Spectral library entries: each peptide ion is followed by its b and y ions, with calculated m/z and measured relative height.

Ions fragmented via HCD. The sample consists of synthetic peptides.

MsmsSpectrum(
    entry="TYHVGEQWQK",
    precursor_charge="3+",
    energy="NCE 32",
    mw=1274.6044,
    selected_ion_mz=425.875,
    peaks=[(147.113, 420, "y1"), (265.118, 29, "b2"), (275.171, 319, "y2"), (344.158, 72, "b6^2"), (402.177, 1000, "b3"), (461.251, 594, "y3"), (501.246, 232, "b4"), (506.254, 275, "y8^2"), (558.267, 304, "b5"), (587.786, 87, "y9^2"), (589.309, 159, "y4"), (687.310, 275, "b6"), (718.352, 43, "y5"), (775.373, 435, "y6"), (815.368, 174, "b7"), (874.442, 319, "y7")]
)

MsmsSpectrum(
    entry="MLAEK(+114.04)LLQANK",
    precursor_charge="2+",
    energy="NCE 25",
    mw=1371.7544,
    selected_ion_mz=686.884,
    peaks=[(147.113, 220, "y1"), (245.132, 510, "b2"), (261.156, 330, "y2"), (316.169, 230, "b3"), (332.193, 470, "y3"), (445.212, 150, "b4"), (460.251, 520, "y4"), (529.304, 170, "y8^2"), (564.822, 1000, "y9^2"), (573.336, 340, "y5"), (621.364, 210, "y10^2"), (800.433, 230, "b6"), (913.518, 390, "b7"), (928.557, 350, "y7"), (1041.576, 310, "b8"), (1057.600, 420, "y8"), (1128.637, 770, "y9"), (1226.656, 270, "b10")]
)

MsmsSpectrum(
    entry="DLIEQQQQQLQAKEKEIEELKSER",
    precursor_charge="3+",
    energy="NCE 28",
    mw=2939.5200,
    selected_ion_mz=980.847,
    peaks=[(175.119, 167, "y1"), (229.118, 1000, "b2"), (342.202, 542, "b3"), (391.194, 167, "y3"), (471.245, 292, "b4"), (519.289, 125, "y4"), (599.304, 167, "b5"), (630.843, 125, "y10^2"), (632.373, 125, "y5"), (695.365, 167, "y11^2"), (727.362, 167, "b6"), (759.412, 292, "y12^2"), (761.415, 125, "y6"), (794.931, 458, "y13^2"), (855.421, 208, "b7"), (858.960, 333, "y14^2"), (890.458, 167, "y7"), (915.502, 458, "y15^2"), (969.500, 250, "b16^2"), (979.531, 375, "y16^2"), (983.479, 83, "b8"), (1003.542, 167, "y8"), (1043.561, 500, "y17^2"), (1090.563, 42, "b18^2"), (1107.590, 750, "y18^2"), (1111.538, 83, "b9"), (1132.584, 167, "y9"), (1155.085, 83, "b19^2"), (1171.619, 750, "y19^2"), (1235.648, 500, "y20^2"), (1260.679, 83, "y10"), (1300.170, 833, "y21^2"), (1356.712, 125, "y22^2"), (1389.722, 42, "y11")]
)

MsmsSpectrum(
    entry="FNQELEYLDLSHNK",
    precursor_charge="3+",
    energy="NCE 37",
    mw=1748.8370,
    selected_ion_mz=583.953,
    peaks=[(131.081, 94, "y2^2"), (147.113, 271, "y1"), (261.156, 552, "y2"), (262.119, 375, "b2"), (299.669, 52, "y5^2"), (357.182, 52, "y6^2"), (390.177, 177, "b3"), (398.215, 562, "y3"), (413.725, 52, "y7^2"), (485.247, 823, "y4"), (495.256, 83, "y8^2"), (519.220, 83, "b4"), (559.777, 42, "y9^2"), (598.331, 573, "y5"), (632.304, 52, "b5"), (713.358, 1000, "y6"), (761.346, 73, "b6"), (826.442, 542, "y7"), (989.505, 562, "y8"), (1118.548, 250, "y9"), (1231.632, 125, "y10"), (1360.674, 42, "y11")]
)

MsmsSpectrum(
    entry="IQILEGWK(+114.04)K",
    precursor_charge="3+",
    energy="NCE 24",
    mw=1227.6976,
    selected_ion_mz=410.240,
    peaks=[(147.113, 160, "y1"), (242.150, 1000, "b2"), (288.169, 260, "y3^2"), (316.679, 110, "y4^2"), (355.234, 430, "b3"), (389.251, 370, "y2"), (437.743, 140, "y6^2"), (468.318, 210, "b4"), (494.285, 140, "y7^2"), (575.330, 410, "y3"), (597.361, 50, "b5"), (632.351, 650, "y4"), (654.382, 40, "b6"), (761.394, 790, "y5"), (874.478, 490, "y6"), (987.562, 80, "y7")]
)

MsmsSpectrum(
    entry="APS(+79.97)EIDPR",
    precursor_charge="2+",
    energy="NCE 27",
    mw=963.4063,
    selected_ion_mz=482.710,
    peaks=[(169.097, 40, "b2"), (175.119, 50, "y1"), (272.172, 1000, "y2"), (336.096, 20, "b3"), (387.199, 20, "y3"), (447.192, 50, "y7^2"), (465.138, 20, "b4"), (500.283, 20, "y4"), (578.222, 30, "b5"), (629.325, 20, "y5"), (693.249, 290, "b6"), (796.324, 20, "y6")]
)

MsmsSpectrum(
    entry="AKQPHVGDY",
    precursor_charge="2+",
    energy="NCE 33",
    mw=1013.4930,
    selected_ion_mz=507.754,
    peaks=[(182.081, 360, "y1"), (200.139, 580, "b2"), (281.658, 50, "b5^2"), (297.108, 180, "y2"), (328.198, 440, "b3"), (331.193, 20, "b6^2"), (354.130, 80, "y3"), (359.703, 30, "b7^2"), (417.217, 280, "b8^2"), (453.198, 120, "y4"), (472.235, 220, "y8^2"), (562.310, 140, "b5"), (590.257, 750, "y5"), (661.378, 100, "b6"), (687.310, 1000, "y6"), (718.399, 30, "b7"), (815.368, 220, "y7"), (833.426, 40, "b8"), (943.463, 30, "y8")]
)

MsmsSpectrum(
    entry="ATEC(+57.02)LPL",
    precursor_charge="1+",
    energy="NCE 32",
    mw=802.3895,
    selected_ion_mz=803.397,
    peaks=[(173.092, 260, "b2"), (229.155, 1000, "y2"), (302.135, 210, "b3"), (342.239, 170, "y3"), (462.165, 570, "b4"), (575.249, 160, "b5")]
)

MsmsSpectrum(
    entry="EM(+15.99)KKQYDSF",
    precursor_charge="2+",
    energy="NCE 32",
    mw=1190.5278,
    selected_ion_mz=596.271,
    peaks=[(166.086, 930, "y1"), (253.118, 1000, "y2"), (277.085, 130, "b2"), (368.145, 80, "y3"), (412.702, 40, "b6^2"), (458.232, 80, "y7^2"), (470.216, 200, "b7^2"), (513.732, 290, "b8^2"), (531.209, 50, "y4"), (531.750, 230, "y8^2"), (533.275, 60, "b4"), (659.267, 60, "y5"), (661.334, 90, "b5"), (787.362, 260, "y6"), (824.397, 100, "b6"), (915.457, 410, "y7"), (939.424, 140, "b7"), (1026.456, 40, "b8")]
)